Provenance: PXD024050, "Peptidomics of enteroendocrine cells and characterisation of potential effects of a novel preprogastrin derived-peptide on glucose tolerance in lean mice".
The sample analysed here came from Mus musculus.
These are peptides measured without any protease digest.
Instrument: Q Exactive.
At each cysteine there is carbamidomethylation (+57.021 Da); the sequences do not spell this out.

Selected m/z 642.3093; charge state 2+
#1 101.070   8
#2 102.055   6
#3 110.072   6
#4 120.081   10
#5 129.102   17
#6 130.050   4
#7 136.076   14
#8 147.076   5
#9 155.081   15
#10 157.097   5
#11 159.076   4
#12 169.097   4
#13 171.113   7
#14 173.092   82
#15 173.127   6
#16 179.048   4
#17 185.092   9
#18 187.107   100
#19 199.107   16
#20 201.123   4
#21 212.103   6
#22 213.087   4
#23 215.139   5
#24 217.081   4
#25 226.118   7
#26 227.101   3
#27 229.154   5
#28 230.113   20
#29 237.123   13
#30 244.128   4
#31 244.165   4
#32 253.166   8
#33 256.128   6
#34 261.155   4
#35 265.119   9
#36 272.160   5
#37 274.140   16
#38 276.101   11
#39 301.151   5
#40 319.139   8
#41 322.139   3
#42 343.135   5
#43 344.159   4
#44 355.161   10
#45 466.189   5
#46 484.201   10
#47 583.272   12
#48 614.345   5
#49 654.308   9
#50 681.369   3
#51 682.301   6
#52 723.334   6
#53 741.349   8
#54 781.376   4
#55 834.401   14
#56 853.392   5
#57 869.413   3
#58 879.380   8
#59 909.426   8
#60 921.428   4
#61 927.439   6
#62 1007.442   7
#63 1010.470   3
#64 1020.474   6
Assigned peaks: 187.107: y2; 274.140: y3; 583.272: int. PGAEEV; 355.161: int. PGAE; 484.201: int. PGAEE; 909.426: y10-H2O; 226.118: int. PGA; 256.128: b3; 927.439: y10; 102.055: imm(E); 159.076: b2; 169.097: y2-H2O; 921.428: b10-H2O; 1010.470: b11
Match: SAPTPGAEEVASPA (probable)
Precursor error: -0.0 ppm
Matched intensity: 31%
Cleavages seen: 5 of 13
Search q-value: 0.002
Protein match: Alpha-adducin (Add1, Q9QYC0)
Residues whose order the peaks leave open: S1-A2, P5-A11, P13-A14